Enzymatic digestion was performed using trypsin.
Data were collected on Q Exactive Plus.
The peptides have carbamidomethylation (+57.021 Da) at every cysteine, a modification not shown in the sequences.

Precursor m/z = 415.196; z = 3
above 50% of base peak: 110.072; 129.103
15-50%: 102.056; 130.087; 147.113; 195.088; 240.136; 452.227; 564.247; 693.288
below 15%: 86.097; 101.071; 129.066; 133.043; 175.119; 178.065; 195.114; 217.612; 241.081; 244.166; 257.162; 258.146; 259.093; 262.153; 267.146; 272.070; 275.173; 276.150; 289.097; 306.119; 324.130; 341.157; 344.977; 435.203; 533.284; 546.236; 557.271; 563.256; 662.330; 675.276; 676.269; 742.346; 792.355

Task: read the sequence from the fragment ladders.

The uncharged mass of the precursor at m/z 415.196 (3+) is 1242.566 Da.

Here is the y series, read from the C-terminus and starting from water plus a proton (19.018):
y1 147.113: +128.095 = K
y2 275.173: +128.060 = Q
y3 435.203: +160.030 = C(+57.02)
y4 564.247: +129.044 = E
y5 693.288: +129.041 = E
y6 792.355: +99.067 = V
Subtracting the last y ion from MH+: 451.22 = a stretch of undetermined residues

b ladder (N-terminus first), start = proton (1.007):
b2 195.088: +194.081 = a gap (could be G + H, in either order)
b3 324.130: +129.042 = E
b4 452.227: +128.097 = K

These steps get as far as [194.081 Da]EKVEECQK, leaving the gaps open.

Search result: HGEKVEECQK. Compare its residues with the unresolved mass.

194.081: HG, 194.080 by calculation
Its calculated mass is 1242.566 Da, and the precursor gives 1242.566.

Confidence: very strong
Peak annotations:
101.071	Imm-Q
102.056	Imm-E
110.072	Imm-H
129.103	y1-H2O
130.087	y1-NH3
133.043	Imm-C(cam)
147.113	y1
195.088	b2
217.612	b4-H2O 2+
241.081	int(EE-H2O)
257.162	y2-H2O
258.146	y2-NH3
259.093	int(EE)
267.146	b5-H2O 2+
275.173	y2
276.150	b5 2+
289.097	int(CQ)
306.119	b3-H2O
324.130	b3
435.203	y3
452.227	b4
533.284	b5-H2O
546.236	y4-H2O
564.247	y4
662.330	b6-H2O
675.276	y5-H2O
676.269	y5-NH3
693.288	y5
792.355	y6